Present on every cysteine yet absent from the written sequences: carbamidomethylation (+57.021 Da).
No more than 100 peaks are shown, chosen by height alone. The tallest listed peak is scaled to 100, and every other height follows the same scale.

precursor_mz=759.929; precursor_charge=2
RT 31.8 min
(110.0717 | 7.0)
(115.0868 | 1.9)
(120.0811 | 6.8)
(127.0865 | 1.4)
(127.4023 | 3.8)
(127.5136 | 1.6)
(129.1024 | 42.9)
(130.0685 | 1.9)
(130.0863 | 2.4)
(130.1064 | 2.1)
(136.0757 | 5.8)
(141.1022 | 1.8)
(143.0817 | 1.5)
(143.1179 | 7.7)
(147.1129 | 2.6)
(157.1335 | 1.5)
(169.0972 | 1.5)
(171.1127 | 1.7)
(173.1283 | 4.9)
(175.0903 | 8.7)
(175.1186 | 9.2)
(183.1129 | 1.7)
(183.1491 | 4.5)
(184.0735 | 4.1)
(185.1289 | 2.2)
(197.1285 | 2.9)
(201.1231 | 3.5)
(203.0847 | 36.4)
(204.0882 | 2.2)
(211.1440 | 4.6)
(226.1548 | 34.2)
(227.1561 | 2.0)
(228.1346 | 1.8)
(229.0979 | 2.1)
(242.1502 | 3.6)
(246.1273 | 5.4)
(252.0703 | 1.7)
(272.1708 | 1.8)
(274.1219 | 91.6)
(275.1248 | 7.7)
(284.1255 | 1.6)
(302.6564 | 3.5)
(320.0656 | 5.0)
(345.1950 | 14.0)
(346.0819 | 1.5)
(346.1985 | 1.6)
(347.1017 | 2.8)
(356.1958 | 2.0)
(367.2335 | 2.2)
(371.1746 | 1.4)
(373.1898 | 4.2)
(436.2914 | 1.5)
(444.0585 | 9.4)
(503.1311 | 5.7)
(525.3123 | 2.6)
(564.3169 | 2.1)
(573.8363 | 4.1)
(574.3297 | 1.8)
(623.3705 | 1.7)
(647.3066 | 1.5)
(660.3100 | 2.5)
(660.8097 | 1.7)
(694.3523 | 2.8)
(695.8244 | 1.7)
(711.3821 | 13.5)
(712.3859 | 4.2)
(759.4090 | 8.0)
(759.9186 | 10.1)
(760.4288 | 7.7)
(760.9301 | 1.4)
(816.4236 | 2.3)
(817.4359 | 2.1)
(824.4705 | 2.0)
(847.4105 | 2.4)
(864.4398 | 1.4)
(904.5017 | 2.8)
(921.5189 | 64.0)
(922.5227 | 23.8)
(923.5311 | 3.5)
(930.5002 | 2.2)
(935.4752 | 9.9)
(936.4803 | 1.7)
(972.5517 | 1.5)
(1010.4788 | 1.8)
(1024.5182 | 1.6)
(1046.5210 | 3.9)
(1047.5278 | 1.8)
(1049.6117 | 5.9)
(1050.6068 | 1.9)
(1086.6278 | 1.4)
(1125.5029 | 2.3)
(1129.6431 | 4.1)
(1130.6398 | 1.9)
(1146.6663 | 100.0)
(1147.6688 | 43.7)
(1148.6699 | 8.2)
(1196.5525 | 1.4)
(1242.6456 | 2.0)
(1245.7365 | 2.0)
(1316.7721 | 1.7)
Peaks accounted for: 175.1186 = y1 +R, 711.3821 = y5, 824.4705 = y6 +L, 921.5189 = y7 +P, 1049.6117 = y8 +K, 525.3123 = y8(2+), 1146.6663 = y9 +P, 573.8363 = y9(2+), 1245.7365 = y10 +V, 623.3705 = y10(2+), 1316.7721 = y11 +A, 203.0847 = b2 +MA, 274.1219 = b3 +A, 373.1898 = b4 +V, 694.3523 = y5-NH3, 1129.6431 = y9-NH3, 175.0903 = a2, 246.1273 = a3, 345.1950 = a4, 115.0868 = int(AA-CO), 143.0817 = int(AA), 143.1179 = int(AV-CO), 171.1127 = int(AV), 183.1491 = int(PL-CO), 197.1285 = int(VP), 211.1440 = int(PL), 226.1548 = int(PK), 242.1502 = int(AAV), 436.2914 = int(PKPL), 136.0757 = imm Y, 204.0882 = b2+i, 227.1561 = int(PK)+i, 275.1248 = b3+i, 346.1985 = a4+i, 712.3859 = y5+i, 922.5227 = y7+i, 923.5311 = y7+2i, 1050.6068 = y8+i, 1130.6398 = y9-NH3+i, 1147.6688 = y9+i, 1148.6699 = y9+2i
Top hit: MAAVPKPLPLYYR
Estimated probability: 0.99
Modifications: none; Theoretical neutral mass: 1517.8428 Da; Matched intensity: 71%; Cleavages seen: 8 of 12; Protein match: Microtubule associated protein 1A (EmuJ_000733000, A0A068Y5F7); Protein's organism: Echinococcus multilocularis; Order not fixed by the main ion series: M1-A2, P9-Y12

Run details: Sample species: Echinococcus multilocularis. Recorded for this sample: material: metacestode vesicle tissue; method: nanoLC C18, Q Exactive, data-dependent label-free. The proteins were cleaved with trypsin. Which fragmentation method? HCD.